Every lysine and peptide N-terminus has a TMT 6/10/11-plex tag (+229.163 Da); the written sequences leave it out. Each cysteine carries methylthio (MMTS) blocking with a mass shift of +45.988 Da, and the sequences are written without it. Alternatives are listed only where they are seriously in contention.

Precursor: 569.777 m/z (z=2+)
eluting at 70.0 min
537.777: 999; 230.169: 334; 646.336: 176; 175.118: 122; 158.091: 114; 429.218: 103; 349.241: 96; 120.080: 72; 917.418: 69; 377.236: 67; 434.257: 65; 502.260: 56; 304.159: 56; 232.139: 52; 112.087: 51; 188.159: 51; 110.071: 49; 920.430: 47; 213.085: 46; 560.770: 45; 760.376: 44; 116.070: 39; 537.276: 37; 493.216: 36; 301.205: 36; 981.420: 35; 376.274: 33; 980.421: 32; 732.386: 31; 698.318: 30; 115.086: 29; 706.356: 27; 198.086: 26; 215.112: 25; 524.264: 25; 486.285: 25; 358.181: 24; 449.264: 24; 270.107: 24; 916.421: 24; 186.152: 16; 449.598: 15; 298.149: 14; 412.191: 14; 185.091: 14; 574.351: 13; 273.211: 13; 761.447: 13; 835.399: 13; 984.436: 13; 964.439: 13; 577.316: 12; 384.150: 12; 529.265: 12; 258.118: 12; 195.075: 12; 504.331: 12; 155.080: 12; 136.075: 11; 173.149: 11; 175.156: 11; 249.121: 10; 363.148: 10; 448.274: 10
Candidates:
#1 FGPDNM(+15.99)GR (almost certain)
Formula: C45[13C]4H76N13[15N]O15S; Calculated monoisotopic mass: 1137.5440 Da; Bond coverage: 6 of 7; Measured neutral mass: 1137.539 Da
Peak identities:
ion	m/z
R-NH3 immonium	112.087
F immonium	120.080
y1-NH3	158.091
y1	175.118
y2-NH3	215.112
tag ion	230.169
y2	232.139
int GPD	270.107
a1	349.241
b1	377.236
int GPDN	384.150
y4-CH4SO	429.218
b2	434.257
y4	493.216
p-CH4SO^2	537.777
p-H2O^2	560.770
b4	646.336
y7-CH4SO	698.318
a5	732.386
b5	760.376
b7	964.439

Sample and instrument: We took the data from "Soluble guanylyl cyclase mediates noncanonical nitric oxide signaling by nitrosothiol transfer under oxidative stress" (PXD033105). The study's record names Mus musculus and Rattus norvegicus. Cleavage enzyme: trypsin. Recorded on Q Exactive HF.